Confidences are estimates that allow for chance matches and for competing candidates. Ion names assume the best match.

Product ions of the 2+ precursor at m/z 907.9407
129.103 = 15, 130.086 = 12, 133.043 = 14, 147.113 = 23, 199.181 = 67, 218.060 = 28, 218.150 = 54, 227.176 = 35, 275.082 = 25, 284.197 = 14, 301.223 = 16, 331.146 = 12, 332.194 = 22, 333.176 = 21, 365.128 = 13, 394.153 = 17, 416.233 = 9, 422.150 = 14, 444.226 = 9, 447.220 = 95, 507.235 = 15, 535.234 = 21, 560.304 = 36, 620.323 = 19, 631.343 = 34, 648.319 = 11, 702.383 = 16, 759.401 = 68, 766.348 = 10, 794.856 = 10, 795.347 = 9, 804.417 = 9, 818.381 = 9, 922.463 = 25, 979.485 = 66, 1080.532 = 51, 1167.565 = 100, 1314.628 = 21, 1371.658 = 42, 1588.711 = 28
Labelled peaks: y12 at 1167.565, y4 at 447.220, y8 at 759.401, a2 at 199.181, y10 at 979.485, y2 at 218.150, y11 at 1080.532, y14 at 1371.658, y5 at 560.304, b2 at 227.176, y6 at 631.343, internal GC(cam) at 218.060, y16 at 1588.711, internal GC(cam)G at 275.082, y9 at 922.463, y1 at 147.113, y13 at 1314.628, y3 at 333.176, a6 at 620.323, y7 at 702.383, y1-H2O at 129.103, internal GC(cam)GF at 422.150, Imm-C(cam) at 133.043, b3 at 284.197, internal C(cam)GF at 365.128, internal LGC(cam) at 331.146, y1-NH3 at 130.086, b6 at 648.319, y16^2 at 794.856, y15^2 at 766.348, a4 at 416.233, b8-H2O at 818.381, b4 at 444.226
Match: LLGC(cam)GFSTGYGAAINN(deam)AK
Confidence: highly likely
Could also be: LLGC(cam)GFSTGYGAAIN(deam)NAK - less likely
Molecular formula: C79H123N21O26S; Theoretical neutral mass: 1813.8669 Da; Precursor error: -0.0 ppm; Bond coverage: 16 of 17; Organism: Homo sapiens; Order not fixed by the main ion series: none

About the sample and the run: In terms of species, the sample is from Homo sapiens. Note that fragmentation was by HCD.